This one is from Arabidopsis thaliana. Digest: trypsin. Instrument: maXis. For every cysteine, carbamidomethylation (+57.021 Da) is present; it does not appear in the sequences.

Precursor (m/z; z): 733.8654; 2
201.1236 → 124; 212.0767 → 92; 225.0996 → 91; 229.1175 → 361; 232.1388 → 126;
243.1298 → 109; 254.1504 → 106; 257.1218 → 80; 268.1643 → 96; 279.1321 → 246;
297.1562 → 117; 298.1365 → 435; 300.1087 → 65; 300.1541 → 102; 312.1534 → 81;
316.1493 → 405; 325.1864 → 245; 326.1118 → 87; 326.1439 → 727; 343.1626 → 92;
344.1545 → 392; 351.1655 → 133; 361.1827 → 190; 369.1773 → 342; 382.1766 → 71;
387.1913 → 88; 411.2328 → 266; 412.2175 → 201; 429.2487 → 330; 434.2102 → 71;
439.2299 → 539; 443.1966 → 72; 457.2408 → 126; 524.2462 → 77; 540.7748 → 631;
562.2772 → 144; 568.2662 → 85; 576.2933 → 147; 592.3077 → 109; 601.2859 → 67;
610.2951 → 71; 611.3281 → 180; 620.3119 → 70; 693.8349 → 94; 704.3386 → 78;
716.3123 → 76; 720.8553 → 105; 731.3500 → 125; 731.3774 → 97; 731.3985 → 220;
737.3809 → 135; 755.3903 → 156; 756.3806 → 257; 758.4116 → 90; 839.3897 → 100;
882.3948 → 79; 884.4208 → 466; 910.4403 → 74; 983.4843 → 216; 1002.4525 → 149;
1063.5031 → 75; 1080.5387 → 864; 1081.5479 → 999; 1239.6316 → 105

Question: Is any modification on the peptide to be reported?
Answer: The answer is no.

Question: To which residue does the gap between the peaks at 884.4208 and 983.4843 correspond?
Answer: A difference of 99.0635 is observed; it matches valine (V), residue mass 99.0684.

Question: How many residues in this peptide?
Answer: Its length is 14 residues.

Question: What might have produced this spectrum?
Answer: {"DLSAPVEGSHLEGR": 0.99}

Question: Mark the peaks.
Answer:
y10 iso1 1081.5479
y10 1080.5387
y10(2+) 540.7748
y8 884.4208
b3-H2O 298.1365
b3 316.1493
y3-NH3 344.1545
b2 229.1175
b4-H2O 369.1773
y9 983.4843
y3 361.1827
y5 611.3281
y7 755.3903
y11(2+) 576.2933
y4-NH3 457.2408
y2 232.1388
a2 201.1236
LEG internal 300.1541
APV internal 268.1643
SH internal 225.0996
b4 387.1913
y10-NH3 1063.5031